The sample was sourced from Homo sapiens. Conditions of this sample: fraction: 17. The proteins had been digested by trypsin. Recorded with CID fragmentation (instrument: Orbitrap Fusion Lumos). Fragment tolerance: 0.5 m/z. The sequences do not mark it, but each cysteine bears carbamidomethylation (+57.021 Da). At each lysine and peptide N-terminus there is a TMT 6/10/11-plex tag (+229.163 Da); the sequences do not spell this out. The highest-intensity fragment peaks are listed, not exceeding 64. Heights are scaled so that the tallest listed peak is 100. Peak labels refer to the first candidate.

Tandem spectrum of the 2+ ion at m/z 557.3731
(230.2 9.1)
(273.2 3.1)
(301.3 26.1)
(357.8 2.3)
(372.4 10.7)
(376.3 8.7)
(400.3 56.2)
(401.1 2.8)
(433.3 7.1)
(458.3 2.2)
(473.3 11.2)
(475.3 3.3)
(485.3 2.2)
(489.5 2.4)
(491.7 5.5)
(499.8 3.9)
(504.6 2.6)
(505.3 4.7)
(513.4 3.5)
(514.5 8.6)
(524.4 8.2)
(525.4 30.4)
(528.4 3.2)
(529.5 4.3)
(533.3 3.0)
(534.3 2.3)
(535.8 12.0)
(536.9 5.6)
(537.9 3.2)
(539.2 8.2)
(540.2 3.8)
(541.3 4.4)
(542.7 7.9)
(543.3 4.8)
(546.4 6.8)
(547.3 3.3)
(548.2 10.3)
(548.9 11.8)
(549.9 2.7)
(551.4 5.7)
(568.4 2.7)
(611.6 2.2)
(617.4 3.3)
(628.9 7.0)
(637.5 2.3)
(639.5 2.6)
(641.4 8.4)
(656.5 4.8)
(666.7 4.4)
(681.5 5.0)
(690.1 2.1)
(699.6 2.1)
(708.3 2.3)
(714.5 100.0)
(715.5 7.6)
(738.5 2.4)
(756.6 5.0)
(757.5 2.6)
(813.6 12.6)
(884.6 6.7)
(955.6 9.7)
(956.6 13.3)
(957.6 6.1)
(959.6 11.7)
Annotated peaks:
m/z 376.3: y1 +K
m/z 433.3: y2 +G
m/z 546.4: y3 +L
m/z 617.4: y4 +A
m/z 714.5: y5 +P
m/z 813.6: y6 +V
m/z 301.3: b1 +A
m/z 400.3: b2 +V
m/z 568.4: b4 +PA
m/z 681.5: b5 +L
m/z 738.5: b6 +G
m/z 528.4: y3-H2O
m/z 529.5: y3-NH3
m/z 273.2: a1
m/z 372.4: a2
m/z 548.2: precursor-H2O++
m/z 547.3: y3 isotope
m/z 715.5: y5 isotope
First choice: AVPALGK, 0.99
Bonds covered: 6 of 6
Source protein: Nonsense-mediated mRNA decay factor SMG7 (SMG7, Q92540)
Residues: 774-780
Taxon: Homo sapiens
Precursor neutral mass: 1112.732 Da